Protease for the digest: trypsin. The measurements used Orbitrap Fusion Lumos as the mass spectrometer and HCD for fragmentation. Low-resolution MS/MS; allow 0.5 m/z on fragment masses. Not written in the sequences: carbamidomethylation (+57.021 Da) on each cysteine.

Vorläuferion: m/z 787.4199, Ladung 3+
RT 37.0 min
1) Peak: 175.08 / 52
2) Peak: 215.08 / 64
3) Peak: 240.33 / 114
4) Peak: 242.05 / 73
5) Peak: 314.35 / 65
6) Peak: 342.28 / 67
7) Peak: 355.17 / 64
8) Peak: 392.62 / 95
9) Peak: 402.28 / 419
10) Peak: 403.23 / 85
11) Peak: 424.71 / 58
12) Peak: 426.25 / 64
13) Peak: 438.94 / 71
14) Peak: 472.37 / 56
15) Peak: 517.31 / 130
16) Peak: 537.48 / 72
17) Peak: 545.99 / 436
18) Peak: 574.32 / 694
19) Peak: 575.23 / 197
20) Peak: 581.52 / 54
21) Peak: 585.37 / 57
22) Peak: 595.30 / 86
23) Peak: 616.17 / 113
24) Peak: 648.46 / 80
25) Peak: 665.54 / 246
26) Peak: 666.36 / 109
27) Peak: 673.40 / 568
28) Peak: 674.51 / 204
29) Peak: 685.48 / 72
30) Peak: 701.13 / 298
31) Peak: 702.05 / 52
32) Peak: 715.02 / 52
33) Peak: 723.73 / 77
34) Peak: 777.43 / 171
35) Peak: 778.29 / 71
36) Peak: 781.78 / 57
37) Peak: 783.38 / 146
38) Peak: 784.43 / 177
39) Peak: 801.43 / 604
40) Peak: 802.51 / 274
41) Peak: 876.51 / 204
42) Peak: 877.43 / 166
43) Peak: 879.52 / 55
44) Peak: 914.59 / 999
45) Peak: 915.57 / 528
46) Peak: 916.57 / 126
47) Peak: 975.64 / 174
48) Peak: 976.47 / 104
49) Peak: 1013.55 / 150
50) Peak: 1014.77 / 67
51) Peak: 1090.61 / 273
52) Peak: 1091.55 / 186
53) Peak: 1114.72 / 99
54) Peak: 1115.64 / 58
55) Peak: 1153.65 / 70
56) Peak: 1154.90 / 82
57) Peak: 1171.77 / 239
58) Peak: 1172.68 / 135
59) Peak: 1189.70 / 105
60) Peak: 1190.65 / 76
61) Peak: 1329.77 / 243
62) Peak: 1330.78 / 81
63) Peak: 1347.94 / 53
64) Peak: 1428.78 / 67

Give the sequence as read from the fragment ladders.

The precursor is at m/z 787.4199, its charge is 3+, and its neutral mass is 2359.238 Da.

y series, read from the C-terminus, starting from water plus a proton (19.018):
y1 175.08: +156.06 = R
y(n) 402.28: +227.20 = a gap that could be A + R, or K/Q + V, or L/I + N
y(n) 517.31: +115.03 = D
y(n) 574.32: +57.01 = G
y(n) 673.40: +99.08 = V
y(n) 801.43: +128.03 = K/Q
y(n) 914.59: +113.16 = L/I
y(n) 1013.55: +98.96 = V
y(n) 1114.72: +101.17 = T
y(n) 1171.77: +57.05 = G
MH+ exceeds the last y ion by 1188.48, corresponding to an open gap

b ions, from the N-terminus, starting at a proton (1.007):
b(n) 648.46: +647.45 = an open gap
b(n) 777.43: +128.97 = E
b(n) 876.51: +99.08 = V
b(n) 975.64: +99.13 = V
b(n) 1090.61: +114.97 = D
b(n) 1189.70: +99.09 = V

Partial sequence: [gap 647.45]EVVDVGTVL(K/Q)VGD[gap 227.20]R. L is written for L/I.

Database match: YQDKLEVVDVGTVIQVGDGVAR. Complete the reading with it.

647.45: YQDKL, 647.328 by calculation
227.20: GVA, 227.127 by calculation
The whole peptide comes to 2359.238 Da, against 2359.238 measured.

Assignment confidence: confident, 99%
Explained peaks: y1 175.08 | y4 402.28 | y4 13C 403.23 | b7(2+) 438.94 | y5 517.31 | b9(2+) 545.99 | y6 574.32 | y6 13C 575.23 | b10(2+) 595.30 | b5 648.46 | b12-H2O(2+) 665.54 | y7 673.40 | b13-H2O(2+) 715.02 | b6 777.43 | b6 13C 778.29 | parent-H2O(3+) 781.78 | y8-H2O or y16-H2O(2+) 783.38 | y8-NH3 784.43 | y8 801.43 | y8 13C 802.51 | b7 876.51 | y9 914.59 | y9 13C 915.57 | b8 975.64 | b8 13C 976.47 | y10 1013.55 | b9 1090.61 | b9 13C 1091.55 | y11 1114.72 | y11 13C 1115.64 | y12-H2O 1153.65 | y12 1171.77 | b10 1189.70 | b10 13C 1190.65 | b12-H2O 1329.77 | b12-H2O 13C 1330.78 | b13-H2O 1428.78